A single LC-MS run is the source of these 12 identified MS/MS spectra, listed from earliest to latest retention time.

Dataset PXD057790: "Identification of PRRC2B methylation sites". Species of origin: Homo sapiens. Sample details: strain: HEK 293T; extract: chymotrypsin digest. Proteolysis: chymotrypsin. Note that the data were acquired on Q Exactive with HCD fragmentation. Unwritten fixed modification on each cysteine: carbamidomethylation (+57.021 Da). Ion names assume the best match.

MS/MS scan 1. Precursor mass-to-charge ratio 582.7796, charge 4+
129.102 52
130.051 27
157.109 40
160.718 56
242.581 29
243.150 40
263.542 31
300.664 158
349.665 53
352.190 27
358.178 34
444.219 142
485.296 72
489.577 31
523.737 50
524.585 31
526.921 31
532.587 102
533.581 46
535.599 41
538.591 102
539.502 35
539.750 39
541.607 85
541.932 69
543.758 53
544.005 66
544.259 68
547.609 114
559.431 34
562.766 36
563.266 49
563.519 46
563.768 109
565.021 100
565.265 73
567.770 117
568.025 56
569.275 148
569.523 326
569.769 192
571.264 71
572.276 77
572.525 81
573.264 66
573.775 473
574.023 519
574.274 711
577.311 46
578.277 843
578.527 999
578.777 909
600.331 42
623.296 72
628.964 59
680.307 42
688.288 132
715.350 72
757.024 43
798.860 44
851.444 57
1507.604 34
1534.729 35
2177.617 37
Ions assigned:
mz,ion
485.30,y4
243.15,y4^2
600.33,y5 +D
300.66,y5^2
715.35,y6 +D
358.18,y6^2
547.61,y14^3
628.96,y16^3 +ED
543.76,y19^4 +TAD
444.22,b4
573.26,b5 +E
688.29,b6 +D
538.59,b14^3
157.11,y1-H2O
349.67,y6-NH3^2
578.78,y10-H2O^2
569.28,b10-NH3^2
798.86,b14-NH3^2
578.28,parent-H2O^4
578.53,parent-NH3^4
544.01,y19^4 13C
544.26,y19^4 13C2
Likeliest peptide: RTADEDRGPRRGMDDDRGPR
How sure: 90%
Theoretical neutral mass: 2327.0897 Da
Order not shown by the fragments: T2-D4, R7-D14, R17-R20

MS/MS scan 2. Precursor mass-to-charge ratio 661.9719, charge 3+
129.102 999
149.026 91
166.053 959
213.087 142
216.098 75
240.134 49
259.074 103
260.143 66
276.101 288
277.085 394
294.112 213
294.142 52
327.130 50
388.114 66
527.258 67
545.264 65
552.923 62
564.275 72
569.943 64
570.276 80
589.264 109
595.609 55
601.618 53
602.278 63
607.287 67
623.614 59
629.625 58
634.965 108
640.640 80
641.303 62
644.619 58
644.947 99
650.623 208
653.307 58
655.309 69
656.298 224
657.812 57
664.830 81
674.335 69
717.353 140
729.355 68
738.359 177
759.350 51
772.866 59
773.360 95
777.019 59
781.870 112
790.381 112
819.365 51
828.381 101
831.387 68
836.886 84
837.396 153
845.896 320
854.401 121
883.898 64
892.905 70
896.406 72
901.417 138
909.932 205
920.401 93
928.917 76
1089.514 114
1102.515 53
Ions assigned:
mz,ion
166.05,y1 +M[+15.9949]
294.11,y2 +Q
260.14,b2 +KM
589.26,b5 +AEE
717.35,b6 +K
1089.51,b10
545.26,b10^2
738.36,b13^2 +KEE
781.87,b14^2 +S
845.90,b15^2 +Q
909.93,b16^2 +Q
276.10,y2-H2O
277.09,y2-NH3
831.39,y7-CH4SO
664.83,b12-H2O^2
729.36,b13-H2O^2
772.87,b14-H2O^2
773.36,b14-NH3^2
836.89,b15-H2O^2
837.40,b15-NH3^2
901.42,b16-NH3^2
640.64,parent-CH4SO^3
656.30,parent-NH3^3
216.10,internal-SQ
Likeliest peptide: KMAEEKTEAAKEESQQM[+15.9949]
How sure: 99%
Theoretical neutral mass: 1982.8925 Da
Order not shown by the fragments: K1-M2, A3-E5, T7-A10, K11-E13

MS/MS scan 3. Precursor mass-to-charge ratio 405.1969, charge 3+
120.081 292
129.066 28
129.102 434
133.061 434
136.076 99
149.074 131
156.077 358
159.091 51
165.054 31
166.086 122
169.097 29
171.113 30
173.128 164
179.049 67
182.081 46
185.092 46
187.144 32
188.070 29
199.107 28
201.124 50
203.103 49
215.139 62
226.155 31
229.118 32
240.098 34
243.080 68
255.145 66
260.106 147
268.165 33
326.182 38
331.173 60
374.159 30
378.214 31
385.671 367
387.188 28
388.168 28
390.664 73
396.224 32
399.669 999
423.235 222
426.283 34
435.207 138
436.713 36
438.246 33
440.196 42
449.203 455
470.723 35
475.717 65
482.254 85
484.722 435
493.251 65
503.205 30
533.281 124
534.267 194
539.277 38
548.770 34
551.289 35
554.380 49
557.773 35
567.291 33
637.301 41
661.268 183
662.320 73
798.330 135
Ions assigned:
mz,ion
133.06,y1 +N
374.16,b3 +RCG
503.21,b4 +E
661.27,b6 +TG
798.33,b7 +H
399.67,b7^2
449.20,b8^2 +V
484.72,b9^2 +A
229.12,y2-NH3
390.66,b7-H2O^2
440.20,b8-H2O^2
475.72,b9-H2O^2
Likeliest peptide: RCGETGHVAIN
How sure: 99%
Theoretical neutral mass: 1212.5670 Da
Order not shown by the fragments: R1-G3, T5-G6

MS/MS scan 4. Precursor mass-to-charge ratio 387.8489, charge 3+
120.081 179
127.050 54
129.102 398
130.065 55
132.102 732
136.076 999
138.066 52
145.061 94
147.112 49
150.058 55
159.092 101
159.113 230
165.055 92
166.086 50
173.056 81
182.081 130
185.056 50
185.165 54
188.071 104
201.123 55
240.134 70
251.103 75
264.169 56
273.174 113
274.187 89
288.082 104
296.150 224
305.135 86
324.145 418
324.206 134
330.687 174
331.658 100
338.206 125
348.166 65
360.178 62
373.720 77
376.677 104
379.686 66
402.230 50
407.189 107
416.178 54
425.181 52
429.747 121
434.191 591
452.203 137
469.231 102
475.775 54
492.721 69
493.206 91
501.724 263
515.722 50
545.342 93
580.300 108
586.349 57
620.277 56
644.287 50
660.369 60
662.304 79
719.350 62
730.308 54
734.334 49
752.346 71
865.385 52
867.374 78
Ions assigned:
mz,ion
132.10,y1 +L
324.15,b2 +HW
452.20,b3 +Q
580.30,b4 +K
348.17,b5^2 +N[+0.9840]
752.35,b6 +G
376.68,b6^2
867.37,b7 +D
434.19,b7^2
515.72,b8^2 +Y
734.33,b6-H2O
425.18,b7-H2O^2
296.15,a2
145.06,internal-N[+0.9840]G-CO
173.06,internal-N[+0.9840]G
288.08,internal-N[+0.9840]GD
416.18,internal-KN[+0.9840]GD
136.08,Imm-Y
159.09,Imm-W
Likeliest peptide: HWQKN[+0.9840]GDYL
How sure: 98%
Theoretical neutral mass: 1160.5251 Da
Order not shown by the fragments: H1-W2

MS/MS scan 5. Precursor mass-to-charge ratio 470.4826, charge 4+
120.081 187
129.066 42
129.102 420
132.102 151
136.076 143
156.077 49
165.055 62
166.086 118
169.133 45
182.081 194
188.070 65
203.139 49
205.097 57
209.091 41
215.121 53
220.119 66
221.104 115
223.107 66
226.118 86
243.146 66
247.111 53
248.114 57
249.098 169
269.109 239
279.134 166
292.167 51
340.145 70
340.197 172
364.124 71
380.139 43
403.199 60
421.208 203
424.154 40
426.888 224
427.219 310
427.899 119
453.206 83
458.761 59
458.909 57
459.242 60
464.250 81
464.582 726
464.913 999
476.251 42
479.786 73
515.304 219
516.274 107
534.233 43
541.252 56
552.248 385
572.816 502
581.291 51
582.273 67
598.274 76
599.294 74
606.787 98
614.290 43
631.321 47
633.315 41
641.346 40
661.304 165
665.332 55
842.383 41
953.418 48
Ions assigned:
mz,ion
132.10,y1 +L
203.14,y2 +A
340.20,y3 +H
599.29,y5 +QM
842.38,y7 +NE
606.79,y10^2 +NKQ
292.17,b2 +KY
421.21,b3 +E
552.25,b4 +M
665.33,b5 +I
582.27,y5-NH3
953.42,y8-NH3
541.25,y9-NH3^2
598.27,y10-NH3^2
403.20,b3-H2O
534.23,b4-H2O
340.15,internal-MHA
424.15,internal-YEM
136.08,Imm-Y
Likeliest peptide: KYEMINKQNEQMHAL selected as M+2
How sure: 99%
Theoretical neutral mass: 1875.8971 Da
Order not shown by the fragments: K1-Y2, N6-Q8, N9-E10, Q11-M12

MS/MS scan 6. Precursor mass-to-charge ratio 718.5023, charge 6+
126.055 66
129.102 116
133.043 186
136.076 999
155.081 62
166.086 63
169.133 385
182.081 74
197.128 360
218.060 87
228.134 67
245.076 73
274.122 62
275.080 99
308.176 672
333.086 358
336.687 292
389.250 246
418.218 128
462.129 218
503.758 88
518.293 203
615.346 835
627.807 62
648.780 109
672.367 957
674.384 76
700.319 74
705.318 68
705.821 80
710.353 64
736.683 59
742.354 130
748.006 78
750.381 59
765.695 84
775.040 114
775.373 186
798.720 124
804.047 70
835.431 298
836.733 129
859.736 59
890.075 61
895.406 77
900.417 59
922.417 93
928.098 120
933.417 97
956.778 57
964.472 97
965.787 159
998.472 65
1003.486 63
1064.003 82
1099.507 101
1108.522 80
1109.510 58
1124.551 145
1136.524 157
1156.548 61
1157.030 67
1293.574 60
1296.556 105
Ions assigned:
mz,ion
389.25,y3 +TRL
518.29,y4 +E
615.35,y5 +P
308.18,y5^2
672.37,y6 +G
336.69,y6^2
835.43,y7 +Y
418.22,y7^2
964.47,y8 +E
1136.52,y10 +GD
1296.56,y11 +C
648.78,y11^2
705.32,y12^2 +I
197.13,b2 +VP
775.04,b21^3
798.72,b22^3 +A
836.73,b23^3 +N
890.08,b24^3 +C
928.10,b25^3 +N
965.79,b26^3 +L
1003.49,b27^3 +I
169.13,a2
155.08,internal-GP
218.06,internal-CG
228.13,internal-NL
245.08,internal-ED
274.12,internal-IC
275.08,internal-NC
333.09,internal-CGD
462.13,internal-CGDE
133.04,Imm-C(cam)
136.08,Imm-Y
705.82,y12^2 13C
775.37,b21^3 13C
Likeliest peptide: VPPPKDKKKKDKDDDGGEDDDANCNLICGDEYGPETRL selected as M+2
How sure: 85%
Theoretical neutral mass: 4302.9645 Da
Order not shown by the fragments: V1-P2, P3-D21, G29-D30, T36-L38

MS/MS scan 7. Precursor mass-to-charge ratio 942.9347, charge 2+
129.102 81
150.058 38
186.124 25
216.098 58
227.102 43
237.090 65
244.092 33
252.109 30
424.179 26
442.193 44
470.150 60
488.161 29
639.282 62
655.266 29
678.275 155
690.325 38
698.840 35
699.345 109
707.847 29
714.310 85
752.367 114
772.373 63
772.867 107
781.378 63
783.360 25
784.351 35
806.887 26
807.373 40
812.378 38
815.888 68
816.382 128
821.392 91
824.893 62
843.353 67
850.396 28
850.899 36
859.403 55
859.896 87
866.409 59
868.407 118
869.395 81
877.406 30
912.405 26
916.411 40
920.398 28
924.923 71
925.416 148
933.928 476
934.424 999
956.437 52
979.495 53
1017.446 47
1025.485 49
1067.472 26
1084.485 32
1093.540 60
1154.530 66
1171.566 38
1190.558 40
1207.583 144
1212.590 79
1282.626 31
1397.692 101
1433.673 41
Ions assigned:
mz,ion
150.06,y1 +M
237.09,y2 +S
714.31,y6
843.35,y7 +E
956.44,y8 +L
1084.49,y9 +Q
1212.59,y10 +K
821.39,y14^2
244.09,b2 +QD
488.16,b4 +ED
1171.57,b10
707.85,b12^2 +KD
781.38,b13^2 +F
824.89,b14^2 +S
868.41,b15^2 +S
1067.47,y9-NH3
812.38,y14-H2O^2
470.15,b4-H2O
655.27,b6-H2O
783.36,b7-H2O
784.35,b7-NH3
912.41,b8-NH3
1025.49,b9-NH3
1154.53,b10-NH3
1282.63,b11-NH3
698.84,b12-H2O^2
772.37,b13-H2O^2
772.87,b13-NH3^2
815.89,b14-H2O^2
816.38,b14-NH3^2
859.40,b15-H2O^2
859.90,b15-NH3^2
216.10,a2
933.93,parent-H2O^2
934.42,parent-NH3^2
186.12,internal-GK
Likeliest peptide: QDEDGKKQLEKDFSSM
How sure: 99%
Theoretical neutral mass: 1883.8571 Da
Order not shown by the fragments: Q1-D2, E3-D4, G5-K6, K11-D12

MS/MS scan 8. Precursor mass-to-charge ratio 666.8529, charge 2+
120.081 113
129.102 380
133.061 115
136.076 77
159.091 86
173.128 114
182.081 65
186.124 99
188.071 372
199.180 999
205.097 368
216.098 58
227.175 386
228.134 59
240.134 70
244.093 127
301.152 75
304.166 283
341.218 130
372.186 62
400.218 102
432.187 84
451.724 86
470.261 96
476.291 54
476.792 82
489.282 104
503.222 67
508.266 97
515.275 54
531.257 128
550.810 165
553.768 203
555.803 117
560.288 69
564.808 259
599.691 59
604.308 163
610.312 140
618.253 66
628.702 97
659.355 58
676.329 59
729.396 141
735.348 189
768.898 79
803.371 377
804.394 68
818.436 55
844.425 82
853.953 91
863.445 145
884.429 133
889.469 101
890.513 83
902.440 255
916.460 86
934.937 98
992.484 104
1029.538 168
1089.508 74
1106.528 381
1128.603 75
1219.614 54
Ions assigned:
mz,ion
205.10,y1 +W
304.17,y2 +V
489.28,y4 +GK
604.31,y5 +N[+0.9840]
735.35,y6 +M
863.45,y7 +K
992.48,y8 +E
1106.53,y9 +N
553.77,y9^2
1219.61,y10 +I
610.31,y10^2
227.18,b2 +II
341.22,b3 +N
470.26,b4 +E
729.40,b6 +KM
844.43,b7 +N[+0.9840]
1029.54,b9 +GK
515.28,b9^2
1128.60,b10 +V
564.81,b10^2
1089.51,y9-NH3
555.80,b10-H2O^2
199.18,a2
186.12,internal-GK
216.10,internal-NE-CO
228.13,internal-IN
244.09,internal-NE
301.15,internal-N[+0.9840]GK
372.19,internal-NEK
400.22,internal-N[+0.9840]GKV
159.09,Imm-W
Likeliest peptide: IINEKMN[+0.9840]GKVW
How sure: 99%
Theoretical neutral mass: 1331.6908 Da
Order not shown by the fragments: G8-K9

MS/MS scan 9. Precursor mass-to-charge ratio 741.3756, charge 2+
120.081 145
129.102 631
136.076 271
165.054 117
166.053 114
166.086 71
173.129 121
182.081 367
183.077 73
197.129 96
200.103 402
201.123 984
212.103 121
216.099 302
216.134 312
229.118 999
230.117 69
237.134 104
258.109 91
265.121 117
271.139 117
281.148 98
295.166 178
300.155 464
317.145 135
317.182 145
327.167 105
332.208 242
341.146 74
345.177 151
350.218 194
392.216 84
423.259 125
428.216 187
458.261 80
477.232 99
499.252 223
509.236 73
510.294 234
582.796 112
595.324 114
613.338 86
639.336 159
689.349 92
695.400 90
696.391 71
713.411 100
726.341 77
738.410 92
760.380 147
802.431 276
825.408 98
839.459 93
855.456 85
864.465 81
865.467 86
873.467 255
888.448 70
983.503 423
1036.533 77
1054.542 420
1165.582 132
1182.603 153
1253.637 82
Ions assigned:
mz,ion
182.08,y1 +Y
295.17,y2 +I
423.26,y3 +K
510.29,y4 +S
639.34,y5 +E
738.41,y6 +V
839.46,y7 +T
983.50,y9 +GS
1054.54,y10 +A
1182.60,y11 +Q
1253.64,y12 +A
229.12,b2 +DL
300.16,b3 +A
428.22,b4 +Q
499.25,b5 +A
1036.53,y10-H2O
1165.58,y11-NH3
582.80,y11-H2O^2
726.34,b8-H2O
825.41,b9-H2O
201.12,a2
200.10,internal-AQ
216.10,internal-AGS
216.13,internal-SK
271.14,internal-AQA
317.15,internal-AGST
327.17,internal-ESK-H2O
345.18,internal-ESK
458.26,internal-ESKI
136.08,Imm-Y
Likeliest peptide: DLAQAGSTVESKIY
How sure: 99%
Theoretical neutral mass: 1480.7409 Da
Order not shown by the fragments: D1-L2, G6-S7

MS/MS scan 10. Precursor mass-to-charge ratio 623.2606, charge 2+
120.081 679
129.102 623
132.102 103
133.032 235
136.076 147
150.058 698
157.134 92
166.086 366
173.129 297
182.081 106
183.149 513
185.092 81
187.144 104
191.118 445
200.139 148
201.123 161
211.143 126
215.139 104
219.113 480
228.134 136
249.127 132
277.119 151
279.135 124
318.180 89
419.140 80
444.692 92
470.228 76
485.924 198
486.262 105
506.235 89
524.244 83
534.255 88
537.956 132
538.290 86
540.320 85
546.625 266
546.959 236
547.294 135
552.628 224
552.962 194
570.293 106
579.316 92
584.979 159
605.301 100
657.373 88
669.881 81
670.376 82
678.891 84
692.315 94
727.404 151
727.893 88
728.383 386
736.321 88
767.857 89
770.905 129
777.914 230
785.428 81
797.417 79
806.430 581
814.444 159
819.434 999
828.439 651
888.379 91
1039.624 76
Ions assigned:
mz,ion
150.06,y1 +M
249.13,y2 +V
219.11,b2 +AF
318.18,b3 +V
534.26,b5 +DT
736.32,b7 +SD
191.12,a2
419.14,internal-DTSD
120.08,Imm-F
Likeliest peptide: AFVDTSDCTVM
How sure: 99%
Theoretical neutral mass: 1244.5053 Da
Order not shown by the fragments: A1-F2, D4-T5, S6-D7, C8-T9

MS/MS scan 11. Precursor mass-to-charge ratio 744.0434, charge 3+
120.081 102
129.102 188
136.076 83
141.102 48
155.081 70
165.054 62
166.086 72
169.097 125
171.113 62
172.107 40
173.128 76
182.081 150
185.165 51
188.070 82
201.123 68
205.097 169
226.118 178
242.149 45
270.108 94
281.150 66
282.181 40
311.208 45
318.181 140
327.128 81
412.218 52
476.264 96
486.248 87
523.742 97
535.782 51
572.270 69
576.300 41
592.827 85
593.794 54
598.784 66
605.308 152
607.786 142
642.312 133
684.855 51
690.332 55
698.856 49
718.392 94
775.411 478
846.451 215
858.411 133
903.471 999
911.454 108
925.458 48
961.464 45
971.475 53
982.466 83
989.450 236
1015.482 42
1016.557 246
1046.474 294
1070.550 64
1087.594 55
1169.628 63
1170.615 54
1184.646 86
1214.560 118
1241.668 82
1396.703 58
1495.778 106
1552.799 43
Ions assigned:
mz,ion
476.26,y4
605.31,y5 +E
718.39,y6 +I
775.41,y7 +G
846.45,y8 +A
903.47,y9 +G
1016.56,y10 +L
1087.59,y11 +A
1184.65,y12 +P
592.83,y12^2
1241.67,y13 +G
201.12,b2 +SL
858.41,b8
989.45,b9 +M
1046.47,b10 +G
523.74,b10^2
572.27,b11^2 +P
1214.56,b12 +A
607.79,b12^2
171.11,y2-H2O
535.78,y11-NH3^2
925.46,b9-CH4SO
598.78,b12-H2O^2
173.13,a2
961.46,a9
141.10,internal-PA-CO
155.08,internal-GP
169.10,internal-PA
226.12,internal-GPA
242.15,internal-ALG
282.18,internal-PAL
Likeliest peptide: SLERM[+15.9949]GPAMGPALGAGIERMGL
How sure: 99%
Theoretical neutral mass: 2229.1068 Da
Order not shown by the fragments: S1-L2, E3-A8, R19-L22

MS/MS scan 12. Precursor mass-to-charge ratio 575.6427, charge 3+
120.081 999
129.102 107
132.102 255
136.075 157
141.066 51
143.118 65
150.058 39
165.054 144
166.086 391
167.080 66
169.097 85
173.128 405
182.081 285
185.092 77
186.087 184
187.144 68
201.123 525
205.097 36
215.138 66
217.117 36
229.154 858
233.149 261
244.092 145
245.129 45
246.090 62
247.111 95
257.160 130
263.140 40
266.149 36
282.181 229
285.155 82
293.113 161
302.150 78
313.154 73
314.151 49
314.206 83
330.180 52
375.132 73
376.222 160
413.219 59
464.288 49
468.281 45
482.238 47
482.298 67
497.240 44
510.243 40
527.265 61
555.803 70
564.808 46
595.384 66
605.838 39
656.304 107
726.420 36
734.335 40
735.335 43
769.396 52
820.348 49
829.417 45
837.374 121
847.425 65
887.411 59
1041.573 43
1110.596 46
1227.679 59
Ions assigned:
mz,ion
166.09,y1 +F
313.15,y2 +F
497.24,y4 +PS
129.10,b2^2 +KK
829.42,b7
1041.57,b9 +VI
564.81,b10^2 +S
1227.68,b11 +V
1110.60,b10-H2O
555.80,b10-H2O^2
375.13,internal-DCV
120.08,Imm-F
Likeliest peptide: KKPVTDCVISVPSFF selected as M+1
How sure: 98%
Theoretical neutral mass: 1722.9015 Da
Order not shown by the fragments: P3-C7, V8-I9, P12-S13